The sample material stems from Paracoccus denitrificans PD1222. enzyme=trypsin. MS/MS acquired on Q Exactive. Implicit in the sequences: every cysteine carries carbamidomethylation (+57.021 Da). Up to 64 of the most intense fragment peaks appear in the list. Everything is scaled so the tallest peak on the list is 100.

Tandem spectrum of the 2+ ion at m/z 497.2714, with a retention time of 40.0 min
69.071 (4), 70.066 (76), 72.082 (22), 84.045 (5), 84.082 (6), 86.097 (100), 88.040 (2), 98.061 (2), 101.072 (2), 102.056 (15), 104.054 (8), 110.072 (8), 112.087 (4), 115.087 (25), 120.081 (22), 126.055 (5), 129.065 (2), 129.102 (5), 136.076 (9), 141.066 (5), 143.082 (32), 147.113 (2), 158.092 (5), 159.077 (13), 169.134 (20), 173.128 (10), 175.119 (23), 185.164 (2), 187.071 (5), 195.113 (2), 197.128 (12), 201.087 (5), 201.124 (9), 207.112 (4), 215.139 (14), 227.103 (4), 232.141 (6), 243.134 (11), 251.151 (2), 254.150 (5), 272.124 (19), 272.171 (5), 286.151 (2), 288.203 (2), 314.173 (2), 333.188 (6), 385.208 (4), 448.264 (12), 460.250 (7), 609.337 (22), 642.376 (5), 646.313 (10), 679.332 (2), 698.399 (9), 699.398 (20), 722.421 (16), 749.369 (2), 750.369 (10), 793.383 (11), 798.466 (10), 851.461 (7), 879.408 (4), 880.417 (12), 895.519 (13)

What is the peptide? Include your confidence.
AAELLYTGR (99%)

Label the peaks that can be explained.
  84.045 immonium E-H2O
  86.097 immonium L/I
  102.056 immonium E
  112.087 immonium R-NH3
  115.087 a2
  136.076 immonium Y
  143.082 b2
  158.092 y1-NH3
  175.119 y1
  232.141 y2
  272.124 b3
  314.173 int. AEL
  333.188 y3
  385.208 b4
  609.337 y5
  722.421 y6
  851.461 y7
Looks chimeric with: ISFGEGVER (2+, m/z 497.25): b2 201.124, y4 460.250, y6 646.313, y7 793.383, y8 880.417